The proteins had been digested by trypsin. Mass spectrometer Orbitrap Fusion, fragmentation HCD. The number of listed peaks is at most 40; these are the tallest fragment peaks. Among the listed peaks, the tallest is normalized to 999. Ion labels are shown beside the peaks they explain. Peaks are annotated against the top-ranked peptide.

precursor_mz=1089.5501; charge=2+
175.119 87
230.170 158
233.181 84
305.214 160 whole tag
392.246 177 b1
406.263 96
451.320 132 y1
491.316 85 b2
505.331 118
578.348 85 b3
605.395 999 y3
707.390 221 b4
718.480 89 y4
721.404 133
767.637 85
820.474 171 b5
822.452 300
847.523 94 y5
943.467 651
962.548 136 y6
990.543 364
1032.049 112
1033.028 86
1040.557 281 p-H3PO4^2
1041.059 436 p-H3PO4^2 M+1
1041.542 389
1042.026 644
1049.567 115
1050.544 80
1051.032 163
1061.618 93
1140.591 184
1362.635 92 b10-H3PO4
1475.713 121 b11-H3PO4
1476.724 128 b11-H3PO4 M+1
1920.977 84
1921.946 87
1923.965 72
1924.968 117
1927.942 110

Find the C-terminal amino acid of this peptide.
Lysine, K.

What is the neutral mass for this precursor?
2177.086 Da = 2 × (m/z − 1.00728).

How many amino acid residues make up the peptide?
14 residues.

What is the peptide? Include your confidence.
- (tmtpro)-SVSEINS(ph)DDELPGK(tmtpro) (confident, 99%)

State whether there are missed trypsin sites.
No.

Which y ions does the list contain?
y1, y3, y4, y5 and y6.

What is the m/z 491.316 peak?
At m/z 491.316 the ion is b2, which denotes the first 2 residues (SV), charge 1+.

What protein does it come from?
TATA element modulatory factor (Tmf1, B9EKI3), residues 334 to 347.